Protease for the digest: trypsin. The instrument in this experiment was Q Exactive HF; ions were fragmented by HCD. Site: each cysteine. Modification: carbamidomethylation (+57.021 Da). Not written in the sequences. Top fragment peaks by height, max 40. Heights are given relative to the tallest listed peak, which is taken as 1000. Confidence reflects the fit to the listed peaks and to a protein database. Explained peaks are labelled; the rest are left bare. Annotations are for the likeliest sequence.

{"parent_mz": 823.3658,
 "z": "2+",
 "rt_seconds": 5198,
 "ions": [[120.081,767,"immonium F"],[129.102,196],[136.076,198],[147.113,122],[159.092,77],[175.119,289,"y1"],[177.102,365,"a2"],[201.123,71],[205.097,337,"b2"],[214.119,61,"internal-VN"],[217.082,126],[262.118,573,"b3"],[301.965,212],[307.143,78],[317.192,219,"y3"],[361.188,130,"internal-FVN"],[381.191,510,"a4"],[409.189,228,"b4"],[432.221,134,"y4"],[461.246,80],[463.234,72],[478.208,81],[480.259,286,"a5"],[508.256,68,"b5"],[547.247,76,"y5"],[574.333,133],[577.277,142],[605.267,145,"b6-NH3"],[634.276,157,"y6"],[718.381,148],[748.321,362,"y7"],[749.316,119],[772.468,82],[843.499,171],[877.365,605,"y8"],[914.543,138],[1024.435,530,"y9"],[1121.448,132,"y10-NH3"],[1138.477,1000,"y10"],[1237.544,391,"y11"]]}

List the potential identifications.
1. GFGFVNFENSDDAAR	high

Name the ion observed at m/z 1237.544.
For m/z 1237.544, the assignment is y11: the last 11 residues (VNFENSDDAAR), charge 1+.

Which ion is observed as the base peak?
At m/z 1138.477 the ion is y10, which denotes the last 10 residues (NFENSDDAAR), charge 1+.

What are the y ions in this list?
y1, y3, y4, y5, y6, y7, y8, y9, y10 and y11.